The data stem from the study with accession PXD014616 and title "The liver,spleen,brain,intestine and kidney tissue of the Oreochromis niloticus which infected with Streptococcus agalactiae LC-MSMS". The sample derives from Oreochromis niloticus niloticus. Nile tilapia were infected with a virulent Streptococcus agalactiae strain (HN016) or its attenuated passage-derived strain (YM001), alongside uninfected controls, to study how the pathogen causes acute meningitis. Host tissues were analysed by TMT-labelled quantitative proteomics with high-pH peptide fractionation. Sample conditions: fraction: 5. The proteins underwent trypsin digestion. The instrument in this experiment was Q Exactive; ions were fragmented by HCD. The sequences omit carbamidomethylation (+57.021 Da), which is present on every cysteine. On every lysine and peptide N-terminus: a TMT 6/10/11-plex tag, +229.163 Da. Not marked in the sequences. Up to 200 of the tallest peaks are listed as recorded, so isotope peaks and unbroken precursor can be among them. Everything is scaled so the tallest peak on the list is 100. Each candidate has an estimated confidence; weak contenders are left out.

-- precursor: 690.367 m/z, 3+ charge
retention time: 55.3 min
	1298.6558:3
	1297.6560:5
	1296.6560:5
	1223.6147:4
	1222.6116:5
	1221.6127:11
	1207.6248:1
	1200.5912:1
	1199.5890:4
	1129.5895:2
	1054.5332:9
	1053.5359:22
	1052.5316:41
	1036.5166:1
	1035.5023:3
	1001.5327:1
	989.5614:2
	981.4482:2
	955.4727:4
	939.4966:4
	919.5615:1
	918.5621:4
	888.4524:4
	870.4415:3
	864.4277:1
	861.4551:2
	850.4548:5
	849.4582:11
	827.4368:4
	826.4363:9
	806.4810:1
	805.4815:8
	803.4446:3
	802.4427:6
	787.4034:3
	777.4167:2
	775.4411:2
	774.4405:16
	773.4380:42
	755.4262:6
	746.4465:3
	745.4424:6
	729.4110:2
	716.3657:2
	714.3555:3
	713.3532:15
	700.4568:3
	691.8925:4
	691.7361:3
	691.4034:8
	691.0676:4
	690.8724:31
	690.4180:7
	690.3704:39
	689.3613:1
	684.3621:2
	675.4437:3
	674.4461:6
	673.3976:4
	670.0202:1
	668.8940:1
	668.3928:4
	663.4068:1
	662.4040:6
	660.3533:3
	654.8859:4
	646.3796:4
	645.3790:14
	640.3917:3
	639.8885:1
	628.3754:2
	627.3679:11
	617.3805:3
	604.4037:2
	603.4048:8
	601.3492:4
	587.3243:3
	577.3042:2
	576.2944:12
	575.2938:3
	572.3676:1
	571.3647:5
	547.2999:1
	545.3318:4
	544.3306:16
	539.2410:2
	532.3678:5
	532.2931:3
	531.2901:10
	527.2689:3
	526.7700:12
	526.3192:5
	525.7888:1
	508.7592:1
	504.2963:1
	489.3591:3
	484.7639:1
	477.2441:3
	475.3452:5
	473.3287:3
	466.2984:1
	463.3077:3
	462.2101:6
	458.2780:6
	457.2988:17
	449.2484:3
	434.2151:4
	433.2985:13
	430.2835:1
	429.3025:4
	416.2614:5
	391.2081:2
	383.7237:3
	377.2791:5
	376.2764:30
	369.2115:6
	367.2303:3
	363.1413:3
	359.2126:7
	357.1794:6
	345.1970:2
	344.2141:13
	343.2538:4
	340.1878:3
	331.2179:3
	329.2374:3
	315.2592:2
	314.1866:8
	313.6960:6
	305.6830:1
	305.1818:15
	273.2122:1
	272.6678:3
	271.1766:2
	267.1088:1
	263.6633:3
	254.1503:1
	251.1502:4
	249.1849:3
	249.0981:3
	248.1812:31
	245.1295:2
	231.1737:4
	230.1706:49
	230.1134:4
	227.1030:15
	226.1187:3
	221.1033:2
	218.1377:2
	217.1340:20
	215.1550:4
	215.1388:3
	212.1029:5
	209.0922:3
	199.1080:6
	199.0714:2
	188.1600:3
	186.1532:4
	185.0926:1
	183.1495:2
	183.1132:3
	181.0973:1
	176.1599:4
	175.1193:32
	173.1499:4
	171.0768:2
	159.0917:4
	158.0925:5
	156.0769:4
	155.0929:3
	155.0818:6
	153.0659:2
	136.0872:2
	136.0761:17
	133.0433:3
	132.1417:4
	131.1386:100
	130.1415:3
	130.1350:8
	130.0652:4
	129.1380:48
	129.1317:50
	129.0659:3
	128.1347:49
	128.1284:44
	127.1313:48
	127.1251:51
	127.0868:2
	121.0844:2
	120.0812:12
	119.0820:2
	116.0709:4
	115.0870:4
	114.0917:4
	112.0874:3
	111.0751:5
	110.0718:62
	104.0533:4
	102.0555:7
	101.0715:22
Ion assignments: 175.1193: y1 +R, 416.2614: y4 +GAL, 576.2944: y5 +C, 713.3532: y6 +H, 357.1794: y6^2+, 826.4363: y7 +L, 955.4727: y8 +E, 1052.5316: y9 +P, 526.7700: y9^2+, 1296.6560: y11 +PF, 344.2141: b1 +N, 457.2988: b2 +I, 544.3306: b3 +S, 645.3790: b4 +T, 773.4380: b5 +Q, 158.0925: y1-NH3, 271.1766: y2-NH3, 1035.5023: y9-NH3, 526.3192: b3-H2O, 627.3679: b4-H2O, 755.4262: b5-H2O, 429.3025: a2, 617.3805: a4, 745.4424: a5, 684.3621: precursor-H2O^3+, 690.3704: precursor^3+, 129.0659: internal GA, 199.1080: internal PE-CO, 209.0922: internal PE-H2O, 212.1029: internal TQ-H2O, 217.1340: internal PF-CO, 226.1187: internal QP, 227.1030: internal PE, 230.1134: internal TQ, 245.1295: internal PF, 251.1502: internal LH, 340.1878: internal PEL, 477.2441: internal PELH, 101.0715: immonium Q, 102.0555: immonium E, 110.0718: immonium H, 112.0874: immonium R-NH3, 120.0812: immonium F, 133.0433: immonium C(cam), 230.1706: intact tag, 127.1251: tag reporter, 127.1313: tag reporter, 128.1284: tag reporter, 128.1347: tag reporter, 129.1317: tag reporter, 129.1380: tag reporter, 130.1350: tag reporter, 130.1415: tag reporter, 131.1386: tag reporter, 111.0751: immonium H M+1, 121.0844: immonium F M+1, 132.1417: tag reporter M+1, 218.1377: internal PF-CO M+1, 231.1737: intact tag M+1, 527.2689: y9^2+ M+1, 545.3318: b3 M+1, 628.3754: b4-H2O M+1, 646.3796: b4 M+1, 714.3555: y6 M+1, 746.4465: a5 M+1, 774.4405: b5 M+1, 775.4411: b5 M+2, 827.4368: y7 M+1, 1053.5359: y9 M+1, 1054.5332: y9 M+2, 1297.6560: y11 M+1, 1298.6558: y11 M+2
Shortlist:
* NISTQPFPELHCGALR | 0.99
Modifications: only the fixed ones
Molecular formula: C88[13C]4H146N25[15N]O26S
Bond coverage: 12 of 15
Source protein: 26S proteasome non-ATPase regulatory subunit 5 (PSMD5, I3JKH9)
Observed mass: 2068.079 Da
Residues whose order the peaks leave open: P6-F7, G13-L15